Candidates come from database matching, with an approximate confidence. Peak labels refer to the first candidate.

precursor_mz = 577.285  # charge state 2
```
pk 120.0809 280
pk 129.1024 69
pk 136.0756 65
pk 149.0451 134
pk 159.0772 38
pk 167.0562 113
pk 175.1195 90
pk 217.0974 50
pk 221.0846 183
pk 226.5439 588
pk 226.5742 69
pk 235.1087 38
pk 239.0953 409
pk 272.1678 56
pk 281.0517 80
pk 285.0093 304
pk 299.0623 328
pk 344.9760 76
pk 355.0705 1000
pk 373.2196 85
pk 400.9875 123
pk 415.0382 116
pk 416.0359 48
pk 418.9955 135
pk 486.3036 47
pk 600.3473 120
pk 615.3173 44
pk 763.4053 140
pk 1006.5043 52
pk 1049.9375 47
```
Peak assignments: y1 +R (175.1195) | y2 +P (272.1678) | y3 +T (373.2196) | y4 +I (486.3036) | y5 +N (600.3473) | y6 +Y (763.4053) | y8 +DQ (1006.5043) | a2 (235.1087) | imm F (120.0809) | imm Y (136.0756)
Proposed sequence: FDQYNITPR, 99%
Modifications: none | Theoretical neutral mass: 1152.5564 Da | Share of listed intensity explained: 20% | Bond coverage: 7 of 8 | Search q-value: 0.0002 | Observed mass: 1152.555 Da | Residues the ladder does not order: D2-Q3

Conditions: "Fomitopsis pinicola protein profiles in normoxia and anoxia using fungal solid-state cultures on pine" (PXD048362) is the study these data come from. Organism: Fomitopsis pinicola. Enzyme: trypsin. Spectra were acquired on Orbitrap Exploris 480.